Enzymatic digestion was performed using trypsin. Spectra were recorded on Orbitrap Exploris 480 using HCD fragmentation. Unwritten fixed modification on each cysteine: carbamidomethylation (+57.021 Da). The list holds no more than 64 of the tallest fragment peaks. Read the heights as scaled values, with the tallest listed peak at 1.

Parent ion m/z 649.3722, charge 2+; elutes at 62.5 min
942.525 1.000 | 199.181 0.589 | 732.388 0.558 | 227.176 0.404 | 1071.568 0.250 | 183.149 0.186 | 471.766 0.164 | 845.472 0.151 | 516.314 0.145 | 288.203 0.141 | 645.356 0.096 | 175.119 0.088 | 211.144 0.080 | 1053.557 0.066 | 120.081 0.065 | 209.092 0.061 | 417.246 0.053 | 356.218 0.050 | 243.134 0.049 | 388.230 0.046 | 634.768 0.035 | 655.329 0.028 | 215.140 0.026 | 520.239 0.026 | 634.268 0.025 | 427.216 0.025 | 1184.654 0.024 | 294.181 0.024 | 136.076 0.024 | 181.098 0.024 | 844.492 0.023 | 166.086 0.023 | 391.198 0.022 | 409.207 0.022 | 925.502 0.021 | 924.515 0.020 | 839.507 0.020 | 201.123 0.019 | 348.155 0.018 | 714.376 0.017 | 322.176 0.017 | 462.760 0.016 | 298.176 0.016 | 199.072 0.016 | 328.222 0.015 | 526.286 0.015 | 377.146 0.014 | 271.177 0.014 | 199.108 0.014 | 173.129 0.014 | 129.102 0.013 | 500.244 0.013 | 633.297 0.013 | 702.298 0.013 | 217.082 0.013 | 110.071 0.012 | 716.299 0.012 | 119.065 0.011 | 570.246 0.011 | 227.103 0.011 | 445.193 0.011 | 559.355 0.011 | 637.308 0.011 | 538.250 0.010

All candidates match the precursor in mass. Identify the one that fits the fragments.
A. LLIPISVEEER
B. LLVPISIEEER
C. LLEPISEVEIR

(C)
Ion matches (b and y): 4 for A, 4 for B and 13 for C.

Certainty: 99%
Interpreted peaks: 942.525 y8+ | 199.181 a2+ | 732.388 y6+ | 227.176 b2+ | 1071.568 y9+ | 183.149 internal PI-CO | 471.766 y8++ | 845.472 y7+ | 516.314 y4+ | 288.203 y2+ | 645.356 y5+ | 175.119 y1+ | 211.144 internal PI | 1053.557 y9-H2O+ | 209.092 internal EP-H2O | 417.246 y3+ | 356.218 b3+ | 243.134 internal LE | 655.329 internal PISEVE | 215.140 internal LE-CO | 427.216 internal EPIS | 1184.654 y10+ | 925.502 y8-NH3+ | 924.515 y8-H2O+ | 201.123 internal IS | 714.376 y6-H2O+ | 462.760 y8-H2O++ | 298.176 internal PIS | 199.072 internal SE-H2O | 328.222 a3+ | 526.286 internal PISEV | 271.177 y2-NH3+ | 199.108 internal EP-CO | 173.129 internal IS-CO | 217.082 internal SE | 227.103 internal EP | 445.193 internal SEVE